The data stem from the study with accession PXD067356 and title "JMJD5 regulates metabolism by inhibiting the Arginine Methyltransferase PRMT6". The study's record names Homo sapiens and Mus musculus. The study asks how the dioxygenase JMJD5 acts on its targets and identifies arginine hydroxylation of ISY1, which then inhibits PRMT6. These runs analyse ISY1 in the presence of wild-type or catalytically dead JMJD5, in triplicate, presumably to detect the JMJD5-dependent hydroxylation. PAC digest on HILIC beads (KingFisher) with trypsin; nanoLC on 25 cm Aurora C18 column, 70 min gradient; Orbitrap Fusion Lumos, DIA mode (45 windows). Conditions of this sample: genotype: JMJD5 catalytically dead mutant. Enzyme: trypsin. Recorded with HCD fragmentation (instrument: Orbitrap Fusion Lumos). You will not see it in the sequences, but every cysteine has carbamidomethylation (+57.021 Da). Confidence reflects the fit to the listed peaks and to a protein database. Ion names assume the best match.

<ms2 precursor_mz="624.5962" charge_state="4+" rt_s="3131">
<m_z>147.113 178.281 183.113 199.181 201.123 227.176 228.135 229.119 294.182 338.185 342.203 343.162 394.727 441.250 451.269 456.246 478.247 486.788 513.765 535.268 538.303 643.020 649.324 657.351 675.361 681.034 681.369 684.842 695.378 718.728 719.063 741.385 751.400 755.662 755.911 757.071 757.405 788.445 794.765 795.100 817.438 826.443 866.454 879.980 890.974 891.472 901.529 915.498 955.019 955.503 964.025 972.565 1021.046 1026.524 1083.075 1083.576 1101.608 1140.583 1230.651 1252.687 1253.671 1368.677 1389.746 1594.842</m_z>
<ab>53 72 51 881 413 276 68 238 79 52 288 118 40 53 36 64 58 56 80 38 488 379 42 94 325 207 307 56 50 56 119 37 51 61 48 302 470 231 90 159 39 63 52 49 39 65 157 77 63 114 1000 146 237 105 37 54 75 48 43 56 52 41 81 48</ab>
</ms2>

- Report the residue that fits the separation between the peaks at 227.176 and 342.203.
  The gap amounts to 115.027; the matching residue is aspartate (D) at residue mass 115.027.

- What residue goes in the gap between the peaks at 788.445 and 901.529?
  They sit 113.084 apart, and that matches leucine or isoleucine (L/I) (residue mass 113.084).

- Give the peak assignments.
  147.113 = y1, 294.182 = y2, 441.250 = y3, 538.303 = y4, 675.361 = y5, 338.185 = y5++, 788.445 = y6, 394.727 = y6++, 901.529 = y7, 451.269 = y7++, 972.565 = y8, 486.788 = y8++, 1101.608 = y9, 1230.651 = y10, 879.980 = y15++, 915.498 = y16++, 964.025 = y17++, 643.020 = y17+++, 1021.046 = y18++, 681.034 = y18+++, 718.728 = y19+++, 757.071 = y20+++, 794.765 = y21+++, 227.176 = b2, 342.203 = b3, 1594.842 = b15, 955.019 = y17-H2O++, 955.503 = y17-NH3++, 199.181 = a2, 201.123 = internal LD-CO, 228.135 = internal LN, 229.119 = internal LD, 343.162 = internal DLN, 456.246 = internal LDLN, 681.369 = y18+++ 13C, 719.063 = y19+++ 13C, 757.405 = y20+++ 13C, 795.100 = y21+++ 13C

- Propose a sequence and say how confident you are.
  LLDLNPASRITAEEALLHPFFK [very strong]

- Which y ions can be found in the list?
  y1, y2, y3, y4, y5, y6, y7, y8, y9, y10, y15, y16, y17, y18, y19, y20 and y21.

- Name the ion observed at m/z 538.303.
  It is y4 at m/z 538.303: the last 4 residues (PFFK), charge 1+.

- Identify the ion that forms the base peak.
  m/z 964.025 is due to y17++, that is, the last 17 residues (PASRITAEEALLHPFFK), charge 2+.